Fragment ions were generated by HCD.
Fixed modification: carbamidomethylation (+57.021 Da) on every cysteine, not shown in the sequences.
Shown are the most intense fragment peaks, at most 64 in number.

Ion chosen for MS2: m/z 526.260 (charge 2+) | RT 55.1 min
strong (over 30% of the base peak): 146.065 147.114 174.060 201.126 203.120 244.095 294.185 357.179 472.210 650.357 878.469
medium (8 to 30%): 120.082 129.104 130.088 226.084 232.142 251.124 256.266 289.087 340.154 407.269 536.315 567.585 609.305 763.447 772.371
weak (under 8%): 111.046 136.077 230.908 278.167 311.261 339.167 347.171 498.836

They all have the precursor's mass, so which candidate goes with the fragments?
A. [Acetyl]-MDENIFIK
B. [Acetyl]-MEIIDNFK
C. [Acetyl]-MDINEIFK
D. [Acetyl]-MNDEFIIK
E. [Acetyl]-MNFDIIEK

C, namely [Acetyl]-MDINEIFK.

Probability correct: 0.90
Peak identities:
y1: 147.114
y2: 294.185
y3: 407.269
y4: 536.315
y5: 650.357
y6: 763.447
y7: 878.469
b1: 174.060
b2: 289.087
y1-H2O: 129.104
y1-NH3: 130.088
a1: 146.065
internal NE-H2O: 226.084
internal NE: 244.095
internal INE-H2O: 339.167
internal INE: 357.179
internal DINE: 472.210
imm(F): 120.082